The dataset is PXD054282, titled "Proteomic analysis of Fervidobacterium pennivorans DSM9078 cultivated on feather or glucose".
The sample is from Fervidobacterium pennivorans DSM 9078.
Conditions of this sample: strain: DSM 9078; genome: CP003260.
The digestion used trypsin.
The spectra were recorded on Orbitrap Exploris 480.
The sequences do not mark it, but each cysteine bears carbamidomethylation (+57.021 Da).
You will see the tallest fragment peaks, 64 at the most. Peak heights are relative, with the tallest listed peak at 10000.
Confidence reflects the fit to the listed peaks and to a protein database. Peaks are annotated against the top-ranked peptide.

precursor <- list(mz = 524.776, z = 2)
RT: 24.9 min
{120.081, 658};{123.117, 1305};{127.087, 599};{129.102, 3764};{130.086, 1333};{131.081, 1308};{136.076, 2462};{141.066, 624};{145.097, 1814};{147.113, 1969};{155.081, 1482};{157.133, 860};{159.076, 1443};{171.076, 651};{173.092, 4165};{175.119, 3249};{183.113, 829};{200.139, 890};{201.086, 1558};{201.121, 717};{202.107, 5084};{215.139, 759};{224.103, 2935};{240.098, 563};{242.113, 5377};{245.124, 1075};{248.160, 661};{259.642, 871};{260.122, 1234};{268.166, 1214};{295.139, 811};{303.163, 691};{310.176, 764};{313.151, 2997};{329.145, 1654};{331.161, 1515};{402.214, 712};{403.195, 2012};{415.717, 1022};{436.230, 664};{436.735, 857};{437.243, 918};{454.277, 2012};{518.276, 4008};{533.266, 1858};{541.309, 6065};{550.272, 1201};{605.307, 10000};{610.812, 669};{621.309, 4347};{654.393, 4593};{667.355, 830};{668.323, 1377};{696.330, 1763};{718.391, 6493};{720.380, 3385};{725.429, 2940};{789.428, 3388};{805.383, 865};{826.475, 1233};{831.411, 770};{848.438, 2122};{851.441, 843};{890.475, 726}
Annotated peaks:
y1 +R	175.119
y4 +PM[Oxidation]V	518.276
y5 +S	605.307
y6 +I	718.391
y7 +A	789.428
y8 +T	890.475
b2 +AS	159.076
b3 +T	260.122
b4 +A	331.161
y4-CH4SO	454.277
y5-CH4SO	541.309
y6-CH4SO	654.393
y7-CH4SO	725.429
y8-CH4SO	826.475
y8-H2O++	436.735
b2-H2O	141.066
b3-H2O	242.113
b4-H2O	313.151
a2	131.081
Top candidate: ASTAISPM[Oxidation]VR - 0.99
Modifications: oxidation on M8
Molecular formula: C43H77N13O15S
Calculated monoisotopic mass: 1047.5383 Da
Bond coverage: 6 of 9
Protein match: EDD domain protein, DegV family (Ferpe_0426, H9UAM3)
Location: 126-135
Order not shown by the fragments: A1-S2, P7-V9